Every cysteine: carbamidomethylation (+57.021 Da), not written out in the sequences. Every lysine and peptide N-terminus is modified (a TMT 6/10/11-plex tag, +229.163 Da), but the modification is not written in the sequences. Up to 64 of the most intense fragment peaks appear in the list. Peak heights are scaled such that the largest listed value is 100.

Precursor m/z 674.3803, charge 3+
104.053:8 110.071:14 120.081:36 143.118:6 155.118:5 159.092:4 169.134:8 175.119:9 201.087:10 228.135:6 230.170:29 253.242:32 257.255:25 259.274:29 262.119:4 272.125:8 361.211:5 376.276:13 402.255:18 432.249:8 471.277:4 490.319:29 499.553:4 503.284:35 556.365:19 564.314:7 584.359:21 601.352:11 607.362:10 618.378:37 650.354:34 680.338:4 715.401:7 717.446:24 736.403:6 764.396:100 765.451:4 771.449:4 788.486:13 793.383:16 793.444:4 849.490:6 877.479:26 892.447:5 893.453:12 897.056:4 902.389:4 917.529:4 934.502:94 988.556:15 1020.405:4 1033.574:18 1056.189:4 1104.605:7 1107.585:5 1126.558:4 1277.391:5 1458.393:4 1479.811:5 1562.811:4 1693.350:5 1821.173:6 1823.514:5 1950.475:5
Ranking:
1. MAAFNLGVAEAVQNK	99%
Formula: C84[13C]8H151N21[15N]2O25S | Monoisotopic mass: 2020.1181 Da | Precursor error: +0.5 ppm | Share of listed intensity explained: 65% | Cleavages seen: 14 of 14 | Source protein: CCDC81 HU domain-containing protein (MGAL_10B040399, A0A8B6F3E2) | Protein's organism: Mytilus galloprovincialis | Observed mass: 2020.119 Da
Explained peaks:
104.053 8 immonium M
110.071 14 ?
120.081 36 immonium F
143.118 6 ?
155.118 5 ?
159.092 4 ?
169.134 8 ?
175.119 9 ?
201.087 10 AE internal
228.135 6 NL internal
230.170 29 whole tag
253.242 32 ?
257.255 25 ?
259.274 29 ?
262.119 4 FN internal
272.125 8 AEA internal
361.211 5 b1+
376.276 13 y1+
402.255 18 ?
432.249 8 b2+
471.277 4 ?
490.319 29 y2+
499.553 4 ?
503.284 35 b3+
556.365 19 ?
564.314 7 y9-NH3++
584.359 21 ?
601.352 11 y3-NH3+
607.362 10 ?
618.378 37 y3+
650.354 34 b4+
680.338 4 ?
715.401 7 ?
717.446 24 y4+
736.403 6 a5+
764.396 100 b5+
765.451 4 ?
771.449 4 y5-NH3+
788.486 13 y5+
793.383 16 ?
793.444 4 ?
849.490 6 a6+
877.479 26 b6+
892.447 5 ?
893.453 12 ?
897.056 4 ?
902.389 4 ?
917.529 4 y6+
934.502 94 b7+
988.556 15 y7+
1020.405 4 ?
1033.574 18 b8+
1056.189 4 ?
1104.605 7 b9+
1107.585 5 ?
1126.558 4 ?
1277.391 5 ?
1458.393 4 ?
1479.811 5 ?
1562.811 4 ?
1693.350 5 ?
1821.173 6 ?
1823.514 5 ?
1950.475 5 ?

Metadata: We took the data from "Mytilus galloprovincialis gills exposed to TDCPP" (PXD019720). The biological source of the sample is Mytilus galloprovincialis. Proteolytic enzyme: trypsin. MS/MS acquired on LTQ Orbitrap Elite.